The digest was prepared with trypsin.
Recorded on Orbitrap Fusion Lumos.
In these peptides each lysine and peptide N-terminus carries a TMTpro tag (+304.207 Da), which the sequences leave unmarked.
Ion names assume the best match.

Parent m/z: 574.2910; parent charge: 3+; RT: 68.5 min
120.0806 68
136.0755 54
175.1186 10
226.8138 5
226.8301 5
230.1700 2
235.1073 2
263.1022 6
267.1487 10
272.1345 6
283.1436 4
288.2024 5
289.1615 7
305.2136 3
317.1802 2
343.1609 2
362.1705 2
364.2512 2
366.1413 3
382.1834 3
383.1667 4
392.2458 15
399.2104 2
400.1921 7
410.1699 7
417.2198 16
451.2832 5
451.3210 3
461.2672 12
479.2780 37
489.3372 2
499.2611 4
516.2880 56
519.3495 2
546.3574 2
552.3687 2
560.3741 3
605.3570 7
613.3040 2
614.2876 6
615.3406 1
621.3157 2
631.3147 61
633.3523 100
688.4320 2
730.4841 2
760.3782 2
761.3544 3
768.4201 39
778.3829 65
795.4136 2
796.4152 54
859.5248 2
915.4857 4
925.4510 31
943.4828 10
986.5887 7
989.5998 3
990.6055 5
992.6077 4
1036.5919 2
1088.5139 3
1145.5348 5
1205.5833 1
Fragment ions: 175.12 y1, 289.16 y2, 417.22 y3, 516.29 y4, 631.31 y5, 778.38 y6, 925.45 y7, 1088.51 y8, 1145.53 y9, 392.25 b1, 479.28 b2, 633.35 b4, 796.42 b5, 943.48 b6, 1205.58 b8, 272.13 y2-NH3, 399.21 y3-H2O, 400.19 y3-NH3, 499.26 y4-NH3, 613.30 y5-H2O, 614.29 y5-NH3, 760.38 y6-H2O, 761.35 y6-NH3, 461.27 b2-H2O, 615.34 b4-H2O, 364.25 a1, 451.28 a2, 605.36 a4, 768.42 a5, 915.49 a6, 235.11 internal FD-CO, 263.10 internal FD, 343.16 internal DVQ, 362.17 internal FDV, 410.17 internal FFD, 120.08 immonium F, 136.08 immonium Y, 305.21 intact tag
Likeliest peptide: SSPGYFFDVQNR - 0.99
Mods: only the fixed ones | Bonds covered: 11 of 11